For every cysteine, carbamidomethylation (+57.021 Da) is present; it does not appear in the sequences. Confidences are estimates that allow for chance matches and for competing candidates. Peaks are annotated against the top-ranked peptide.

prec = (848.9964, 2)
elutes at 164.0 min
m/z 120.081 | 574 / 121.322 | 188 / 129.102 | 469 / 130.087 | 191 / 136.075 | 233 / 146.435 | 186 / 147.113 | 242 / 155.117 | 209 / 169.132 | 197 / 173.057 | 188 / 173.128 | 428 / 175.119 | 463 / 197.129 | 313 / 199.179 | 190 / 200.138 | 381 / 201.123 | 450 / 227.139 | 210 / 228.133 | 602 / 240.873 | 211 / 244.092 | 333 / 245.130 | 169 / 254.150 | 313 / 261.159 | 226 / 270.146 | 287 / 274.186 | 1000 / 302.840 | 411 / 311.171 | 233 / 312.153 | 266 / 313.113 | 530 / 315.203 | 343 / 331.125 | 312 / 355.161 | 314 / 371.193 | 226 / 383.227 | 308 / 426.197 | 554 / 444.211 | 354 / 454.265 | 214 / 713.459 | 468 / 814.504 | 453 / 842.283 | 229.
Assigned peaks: 129.10: y1-H2O, 130.09: y1-NH3, 147.11: y1, 173.06: b2, 244.09: b3, 270.15: PTA internal, 313.11: b4-H2O, 331.13: b4, 371.19: TPTA internal, 383.23: PTAI internal, 426.20: b5-H2O, 444.21: b5, 454.27: PTAIA internal, 713.46: y7, 814.50: y8
Sequence: N(deam)GASLVLNITPTAIALK (confidence 90%)
Chemical formula: C76H133N19O24
Theoretical neutral mass: 1695.9771 Da
Bonds covered: 7 of 16
From protein: Zinc metalloprotease (ecfE, B4F263)
Protein's organism: Proteus mirabilis
Order taken from the database: N1-G2, V6-I9, P11-L16

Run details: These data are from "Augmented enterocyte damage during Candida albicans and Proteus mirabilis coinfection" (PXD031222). The study's record names Candida albicans and Proteus mirabilis HI4320. Pellets were bead-beaten in SDS lysis buffer; supernatants were concentrated on C4 SPE. Proteins were reduced, alkylated, acetone-precipitated and digested with trypsin/LysC. Nano-LC on a 50 cm C18 column, positive ESI, Q Exactive HF data-dependent Top15 HCD, label-free. Sample details: strain: HI4320; medium: KBM cell culture medium; treatment: none (unconditioned medium); time: 5 h. The protein sample was treated with trypsin for digestion. The instrument in this experiment was Q Exactive HF.